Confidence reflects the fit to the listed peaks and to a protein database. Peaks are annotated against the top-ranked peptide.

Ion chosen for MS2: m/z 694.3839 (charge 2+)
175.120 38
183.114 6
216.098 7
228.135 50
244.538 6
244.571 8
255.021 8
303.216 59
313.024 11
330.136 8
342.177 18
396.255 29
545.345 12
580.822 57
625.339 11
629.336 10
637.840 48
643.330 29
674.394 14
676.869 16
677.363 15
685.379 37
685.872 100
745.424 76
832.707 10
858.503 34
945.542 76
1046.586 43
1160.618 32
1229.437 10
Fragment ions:
y1	175.120
y2	303.216
y4	545.345
y5	674.394
y6	745.424
y7	858.503
y8	945.542
y9	1046.586
y10	1160.618
y10++	580.822
y11++	637.840
b2	228.135
b3	342.177
b6	643.330
y11-NH3++	629.336
b6-H2O	625.339
parent-H2O++	685.379
parent-NH3++	685.872
int NT	216.098
Match: INNTSLAELEKR (secure, 99%)
Chemical formula: C58H102N18O21 | Monoisotopic mass: 1386.7467 Da | Intensity explained: 85% | Bonds covered: 10 of 11 | Protein: Poly(A)-specific ribonuclease PARN (PARN, O95453) | Residues: 338-349 | Taxon: Homo sapiens | Neutral mass: 1386.753 Da

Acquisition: Taxonomy: Homo sapiens. The fragmentation method was HCD.